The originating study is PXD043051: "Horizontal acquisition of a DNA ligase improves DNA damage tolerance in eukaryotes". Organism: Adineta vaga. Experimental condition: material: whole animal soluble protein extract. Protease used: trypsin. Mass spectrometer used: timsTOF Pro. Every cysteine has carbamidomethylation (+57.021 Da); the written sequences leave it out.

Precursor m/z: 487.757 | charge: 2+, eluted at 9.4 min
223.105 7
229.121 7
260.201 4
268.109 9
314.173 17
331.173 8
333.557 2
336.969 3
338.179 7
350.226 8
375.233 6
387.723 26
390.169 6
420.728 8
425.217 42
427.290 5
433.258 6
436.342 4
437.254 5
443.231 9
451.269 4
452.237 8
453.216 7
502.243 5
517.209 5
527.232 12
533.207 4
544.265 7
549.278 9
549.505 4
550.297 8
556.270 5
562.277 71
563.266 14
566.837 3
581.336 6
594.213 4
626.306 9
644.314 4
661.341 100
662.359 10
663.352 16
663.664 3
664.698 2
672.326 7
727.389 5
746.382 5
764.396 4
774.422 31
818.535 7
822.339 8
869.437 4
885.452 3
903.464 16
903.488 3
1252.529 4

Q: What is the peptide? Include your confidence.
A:
#1 AEIVHSYR 0.99

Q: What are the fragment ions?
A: b3 314.173, y5^2 331.173, y2 338.179, y6^2 387.723, y3 425.217, y7-H2O^2 443.231, y7^2 452.237, y4-H2O 544.265, b5 550.297, y4 562.277, y5-NH3 644.314, y5 661.341, y6 774.422, y7-H2O 885.452, y7 903.464

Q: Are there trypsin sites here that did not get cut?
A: No.

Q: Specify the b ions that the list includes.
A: b3 and b5.

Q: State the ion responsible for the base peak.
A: The identity of the m/z 661.341 peak is y5: the last 5 residues (VHSYR), charge 1+.

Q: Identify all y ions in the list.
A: y2, y3, y4, y5, y6 and y7.